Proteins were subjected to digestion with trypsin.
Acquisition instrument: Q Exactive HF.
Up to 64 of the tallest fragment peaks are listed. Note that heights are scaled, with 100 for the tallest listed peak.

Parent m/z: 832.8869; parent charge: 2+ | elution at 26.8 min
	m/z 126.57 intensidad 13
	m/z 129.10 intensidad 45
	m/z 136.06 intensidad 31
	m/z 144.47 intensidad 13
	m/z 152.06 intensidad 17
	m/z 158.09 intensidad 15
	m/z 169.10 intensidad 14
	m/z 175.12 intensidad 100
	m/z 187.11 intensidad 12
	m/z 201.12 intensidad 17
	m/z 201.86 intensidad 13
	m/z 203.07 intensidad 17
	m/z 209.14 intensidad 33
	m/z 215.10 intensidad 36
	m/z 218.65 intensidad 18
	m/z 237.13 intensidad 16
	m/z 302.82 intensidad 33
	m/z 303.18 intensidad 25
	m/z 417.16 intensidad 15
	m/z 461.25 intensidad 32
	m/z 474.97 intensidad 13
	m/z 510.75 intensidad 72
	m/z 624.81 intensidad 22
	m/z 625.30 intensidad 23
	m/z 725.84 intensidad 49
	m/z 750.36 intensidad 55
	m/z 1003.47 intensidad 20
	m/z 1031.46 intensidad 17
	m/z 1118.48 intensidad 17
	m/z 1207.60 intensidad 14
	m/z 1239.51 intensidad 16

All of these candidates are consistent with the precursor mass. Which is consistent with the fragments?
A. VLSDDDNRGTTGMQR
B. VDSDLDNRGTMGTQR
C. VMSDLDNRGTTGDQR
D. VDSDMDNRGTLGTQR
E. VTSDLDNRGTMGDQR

B. The b and y ion matches total 4 for A, 9 for B, 2 for C, 7 for D and 3 for E.

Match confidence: 99%
Peak annotations: {"158.09": "y1-17", "175.12": "y1", "187.11": "a2", "203.07": "internal DS", "215.10": "b2", "303.18": "y2", "417.16": "b4", "461.25": "y4", "510.75": "y9(2+)", "624.81": "y11(2+)", "625.30": "y11(2+) 13C", "725.84": "y13(2+)", "750.36": "y7", "1003.47": "y9-17", "1118.48": "y10-17"}